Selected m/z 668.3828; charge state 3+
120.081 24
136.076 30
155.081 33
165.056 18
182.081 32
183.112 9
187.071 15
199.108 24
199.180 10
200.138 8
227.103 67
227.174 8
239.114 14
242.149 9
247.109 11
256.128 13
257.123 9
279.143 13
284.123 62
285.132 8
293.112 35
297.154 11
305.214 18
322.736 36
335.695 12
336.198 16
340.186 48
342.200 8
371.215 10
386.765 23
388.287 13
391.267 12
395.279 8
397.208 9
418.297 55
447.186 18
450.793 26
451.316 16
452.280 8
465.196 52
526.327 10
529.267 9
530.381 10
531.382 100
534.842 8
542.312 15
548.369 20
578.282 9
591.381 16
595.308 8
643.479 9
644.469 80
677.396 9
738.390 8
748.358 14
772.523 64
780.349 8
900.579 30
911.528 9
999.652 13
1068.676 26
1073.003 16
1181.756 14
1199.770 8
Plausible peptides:
- [TMTpro]-LLLQQVSLPELPGEY | high, 99%
PTMs: a TMTpro tag on the N-terminus
Molecular formula: C87[13C]7H152N18[15N]2O27
Calculated mass: 2002.1311 Da
Intensity explained: 64%
Cleavages seen: 10 of 14
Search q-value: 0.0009
Source protein: Alpha-2-macroglobulin (A2M, P01023)
Precursor neutral mass: 2002.127 Da
Peptide ends: one end was not made by the enzyme
Stretches of unproven order: S7-L8, P9-E10, P12-E14
Fragment matches: b2 = 531.382, b3 = 644.469, int PE = 227.103, b4 = 772.523, int PGE = 284.123, b1 = 418.297, y4 = 465.196, int LPE = 340.186, y2-H2O = 293.112, int PG = 155.081, y1 = 182.081, b5 = 900.579, Y immonium = 136.076, b7-H2O = 1068.676, int PE-CO = 199.108, cleaved tag = 305.214, y4-H2O = 447.186, int GE = 187.071, b8-H2O = 1181.756, b6 = 999.652, int LL-CO = 199.180, int LQ = 242.149, y5 = 578.282, int QQ = 257.123, int ELPG = 397.208, int LL = 227.174, b8 = 1199.770

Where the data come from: Sample: Homo sapiens. Sample details: run type: fraction series; material: spinal cord tissue; extract: high-pH reversed-phase peptide fraction; fraction: 06. Proteins were cut into peptides with trypsin. Fragmentation by HCD; spectra measured on Orbitrap Astral.